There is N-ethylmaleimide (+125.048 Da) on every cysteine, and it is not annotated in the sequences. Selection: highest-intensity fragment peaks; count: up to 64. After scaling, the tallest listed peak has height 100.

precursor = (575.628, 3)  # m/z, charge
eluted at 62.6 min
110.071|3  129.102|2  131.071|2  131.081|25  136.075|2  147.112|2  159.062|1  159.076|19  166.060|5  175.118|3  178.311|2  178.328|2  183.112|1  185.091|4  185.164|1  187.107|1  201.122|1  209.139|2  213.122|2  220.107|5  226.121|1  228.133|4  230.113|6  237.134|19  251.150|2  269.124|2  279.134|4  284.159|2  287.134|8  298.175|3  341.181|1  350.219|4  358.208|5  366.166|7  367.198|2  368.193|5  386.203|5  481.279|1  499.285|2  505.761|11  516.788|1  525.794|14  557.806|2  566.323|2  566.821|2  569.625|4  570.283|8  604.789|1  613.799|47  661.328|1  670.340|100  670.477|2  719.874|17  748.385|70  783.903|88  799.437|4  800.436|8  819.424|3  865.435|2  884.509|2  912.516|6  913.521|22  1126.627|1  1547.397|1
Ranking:
1) SAAGVLSEGAFGEAFRR	99%
PTMs: none; Formula: C75H117N23O24; Monoisotopic mass: 1723.8642 Da; Intensity explained: 74%; Bond coverage: 9 of 16; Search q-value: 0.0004; Order not shown by the fragments: G9-R16
What each peak is: y1 175.118, y9^2+ 505.761, y10^2+ 570.283, y11^2+ 613.799, y12^2+ 670.340, y13^2+ 719.874, y14^2+ 748.385, y15^2+ 783.903, y16^2+ 819.424, b2 159.076, b3 230.113, b4 287.134, b5 386.203, b6 499.285, y7-NH3 865.435, y11-H2O^2+ 604.789, b4-H2O 269.124, b6-H2O 481.279, a2 131.081, a5 358.208, parent-H2O^3+ 569.625, internal-LS-H2O 183.112, internal-LS 201.122, internal-AGV 228.133

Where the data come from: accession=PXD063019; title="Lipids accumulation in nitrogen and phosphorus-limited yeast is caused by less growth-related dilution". Species in the dataset: Yarrowia lipolytica and Rhodotorula toruloides. Sample details: strain: IFO0880; material: cells; method: label-free data-dependent acquisition, Orbitrap Fusion Lumos. Enzymatic digestion was performed using trypsin. Peptides were fragmented with HCD.